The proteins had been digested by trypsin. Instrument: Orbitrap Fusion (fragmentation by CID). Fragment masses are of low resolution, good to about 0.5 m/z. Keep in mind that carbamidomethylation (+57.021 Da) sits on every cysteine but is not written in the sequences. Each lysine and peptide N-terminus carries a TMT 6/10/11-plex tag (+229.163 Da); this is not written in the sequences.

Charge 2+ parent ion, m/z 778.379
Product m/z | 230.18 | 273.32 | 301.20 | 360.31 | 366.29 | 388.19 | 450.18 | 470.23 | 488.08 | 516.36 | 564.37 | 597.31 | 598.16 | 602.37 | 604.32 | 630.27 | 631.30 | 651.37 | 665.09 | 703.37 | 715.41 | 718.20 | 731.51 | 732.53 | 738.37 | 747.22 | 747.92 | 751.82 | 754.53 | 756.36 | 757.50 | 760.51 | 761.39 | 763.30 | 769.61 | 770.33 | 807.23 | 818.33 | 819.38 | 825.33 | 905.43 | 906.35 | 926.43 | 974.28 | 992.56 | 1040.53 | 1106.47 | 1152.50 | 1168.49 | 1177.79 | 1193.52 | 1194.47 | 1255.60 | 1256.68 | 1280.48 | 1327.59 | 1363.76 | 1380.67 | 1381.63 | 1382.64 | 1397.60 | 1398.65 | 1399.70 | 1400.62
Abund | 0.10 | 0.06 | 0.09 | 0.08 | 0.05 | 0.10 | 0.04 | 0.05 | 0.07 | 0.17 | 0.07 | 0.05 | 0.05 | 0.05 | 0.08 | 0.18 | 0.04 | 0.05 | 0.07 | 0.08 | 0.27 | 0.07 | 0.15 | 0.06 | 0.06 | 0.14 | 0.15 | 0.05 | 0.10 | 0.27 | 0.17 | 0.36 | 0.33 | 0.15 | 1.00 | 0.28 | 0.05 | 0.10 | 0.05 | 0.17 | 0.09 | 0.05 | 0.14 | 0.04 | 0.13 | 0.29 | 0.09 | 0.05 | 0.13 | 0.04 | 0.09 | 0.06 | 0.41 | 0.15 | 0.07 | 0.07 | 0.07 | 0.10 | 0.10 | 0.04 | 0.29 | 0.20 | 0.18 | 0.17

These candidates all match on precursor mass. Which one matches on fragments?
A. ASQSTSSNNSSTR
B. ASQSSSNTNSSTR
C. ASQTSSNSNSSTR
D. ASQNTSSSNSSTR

ASQNTSSSNSSTR, listed as D.

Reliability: secure
Peak assignments:
769.61 → precursor-H2O^2
1255.60 → y12
1040.53 → y10
630.27 → b4
825.33 → y8
516.36 → b3
731.51 → b5
1256.68 → y12 M+1
926.43 → y9
992.56 → b8
1168.49 → y11
1381.63 → b12
818.33 → b6
388.19 → b2
1193.52 → b10
905.43 → b7
301.20 → b1
1106.47 → b9
360.31 → a2
703.37 → a5
1363.76 → b12-H2O
1280.48 → b11
564.37 → y5
1194.47 → b10 M+1
738.37 → y7
273.32 → a1
732.53 → b5 M+1
651.37 → y6
906.35 → b7 M+1
602.37 → a4
819.38 → b6 M+1
631.30 → b4 M+1
1382.64 → b12 M+1
450.18 → y4